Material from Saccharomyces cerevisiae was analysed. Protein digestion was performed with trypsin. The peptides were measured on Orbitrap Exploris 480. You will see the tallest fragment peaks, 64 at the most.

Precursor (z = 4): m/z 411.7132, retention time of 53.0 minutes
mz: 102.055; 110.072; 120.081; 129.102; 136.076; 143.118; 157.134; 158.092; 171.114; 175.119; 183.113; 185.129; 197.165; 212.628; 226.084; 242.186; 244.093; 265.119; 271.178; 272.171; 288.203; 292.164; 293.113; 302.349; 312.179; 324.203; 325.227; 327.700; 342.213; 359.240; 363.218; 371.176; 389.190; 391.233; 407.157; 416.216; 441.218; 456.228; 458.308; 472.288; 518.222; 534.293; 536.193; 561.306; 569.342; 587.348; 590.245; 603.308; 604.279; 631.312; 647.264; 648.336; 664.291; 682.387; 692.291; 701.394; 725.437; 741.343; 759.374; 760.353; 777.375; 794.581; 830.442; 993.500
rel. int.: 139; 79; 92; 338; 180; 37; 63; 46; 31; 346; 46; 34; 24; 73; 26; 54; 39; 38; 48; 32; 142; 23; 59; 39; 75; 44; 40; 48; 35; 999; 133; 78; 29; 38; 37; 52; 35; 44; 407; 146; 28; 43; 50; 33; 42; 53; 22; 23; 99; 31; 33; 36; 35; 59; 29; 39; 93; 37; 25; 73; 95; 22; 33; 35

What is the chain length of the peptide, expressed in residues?
13 residues long.

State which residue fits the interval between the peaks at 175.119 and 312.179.
The spacing of 137.060 matches histidine (H), whose residue mass is 137.059.

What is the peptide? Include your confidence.
* SKFEQLGIHYEHR, probability 0.99

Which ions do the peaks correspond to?
102.055 is immonium E, 110.072 is immonium H, 120.081 is immonium F, 136.076 is immonium Y, 158.092 is y1-NH3, 175.119 is y1, 312.179 is y2, 371.176 is y5++, 441.218 is y3, 456.228 is y7++, 604.279 is y4, 741.343 is y5

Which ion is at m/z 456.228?
It is y7++ at m/z 456.228: the last 7 residues (GIHYEHR), charge 2+.

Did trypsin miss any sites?
1 left uncut: after K2.

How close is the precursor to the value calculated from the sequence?
Theoretical m/z 411.7127; mass error +1.3 ppm.